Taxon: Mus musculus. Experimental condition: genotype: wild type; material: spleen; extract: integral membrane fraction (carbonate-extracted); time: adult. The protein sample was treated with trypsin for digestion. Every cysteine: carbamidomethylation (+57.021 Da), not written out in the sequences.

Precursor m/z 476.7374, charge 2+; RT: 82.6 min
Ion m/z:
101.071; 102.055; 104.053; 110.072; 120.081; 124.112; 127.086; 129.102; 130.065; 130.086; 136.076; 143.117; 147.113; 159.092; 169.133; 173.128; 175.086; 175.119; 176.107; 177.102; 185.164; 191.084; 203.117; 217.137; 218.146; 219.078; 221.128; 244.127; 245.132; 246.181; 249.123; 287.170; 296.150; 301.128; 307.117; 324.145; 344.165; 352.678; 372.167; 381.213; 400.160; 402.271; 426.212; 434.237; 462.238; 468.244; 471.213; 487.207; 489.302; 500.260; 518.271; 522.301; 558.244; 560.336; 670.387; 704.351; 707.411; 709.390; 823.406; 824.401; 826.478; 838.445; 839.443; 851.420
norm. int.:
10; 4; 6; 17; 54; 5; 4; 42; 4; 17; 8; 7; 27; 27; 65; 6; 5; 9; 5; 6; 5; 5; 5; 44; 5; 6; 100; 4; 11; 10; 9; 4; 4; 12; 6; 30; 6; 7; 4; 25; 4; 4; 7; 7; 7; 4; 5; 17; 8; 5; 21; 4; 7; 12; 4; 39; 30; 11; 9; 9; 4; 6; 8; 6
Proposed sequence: TFWHYAK
Probability: 99%
Other possibilities: n/a
Modifications: none
Elemental formula: C48H61N11O10
Calculated mass: 951.4603 Da
Precursor mass error: -0.0 ppm
Intensity explained: 58%
Backbone bonds with an ion: 6 of 6
Termini: one end was not made by the enzyme
Order not shown by the fragments: none
Interpreted peaks:
110.072  imm(H)
120.081  imm(F)
129.102  y1-H2O
130.086  y1-NH3
136.076  imm(Y)
147.113  y1
159.092  imm(W)
218.146  y2
221.128  a2
249.123  b2
296.150  int(WH-CO)
301.128  int(HY)
324.145  int(WH)
344.165  y5-NH3++
352.678  y5++
372.167  int(HYA)
381.213  y3
426.212  y6++
471.213  int(FWH)
487.207  int(WHY)
500.260  y4-H2O
518.271  y4
558.244  int(WHYA)
704.351  y5
851.420  y6